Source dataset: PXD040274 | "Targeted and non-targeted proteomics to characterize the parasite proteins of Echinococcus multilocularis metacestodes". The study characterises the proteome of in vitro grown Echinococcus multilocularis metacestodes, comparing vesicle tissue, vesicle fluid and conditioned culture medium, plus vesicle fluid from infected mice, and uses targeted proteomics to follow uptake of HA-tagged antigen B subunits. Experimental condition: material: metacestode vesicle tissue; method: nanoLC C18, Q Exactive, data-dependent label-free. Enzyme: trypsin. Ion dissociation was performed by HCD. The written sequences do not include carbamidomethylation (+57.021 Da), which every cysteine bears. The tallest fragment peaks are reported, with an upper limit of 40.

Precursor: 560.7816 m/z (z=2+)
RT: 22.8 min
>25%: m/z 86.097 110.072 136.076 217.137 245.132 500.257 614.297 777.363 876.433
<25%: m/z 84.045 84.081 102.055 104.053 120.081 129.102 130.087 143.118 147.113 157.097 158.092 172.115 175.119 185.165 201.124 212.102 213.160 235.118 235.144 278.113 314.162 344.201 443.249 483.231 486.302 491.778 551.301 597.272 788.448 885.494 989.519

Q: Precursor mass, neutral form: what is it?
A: The neutral mass is 1119.549 Da, from (m/z − 1.00728) × 2.

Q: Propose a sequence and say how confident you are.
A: MLVYNPNNR
Chance of being right: 99%

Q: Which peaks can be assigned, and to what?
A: 86.097 [immonium L/I]; 104.053 [immonium M]; 136.076 [immonium Y]; 158.092 [y1-NH3]; 175.119 [y1]; 185.165 [internal LV-CO]; 212.102 [internal NP]; 213.160 [internal LV]; 217.137 [a2]; 245.132 [b2]; 278.113 [internal YN]; 344.201 [b3]; 483.231 [y4-NH3]; 500.257 [y4]; 597.272 [y5-NH3]; 614.297 [y5]; 777.363 [y6]; 876.433 [y7]; 989.519 [y8]

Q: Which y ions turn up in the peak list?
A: y1, y4, y5, y6, y7 and y8.

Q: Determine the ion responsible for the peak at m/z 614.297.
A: The peak at m/z 614.297 comes from y5, that is, the last 5 residues (NPNNR), charge 1+.

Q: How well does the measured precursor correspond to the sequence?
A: m/z (calc) = 560.7820; error = -0.8 ppm.

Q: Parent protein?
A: Glycogen synthase kinase 3 (EmuJ_000340700, A0A068XVQ6), residues 379 to 387; number of other genes with the same peptide: 1.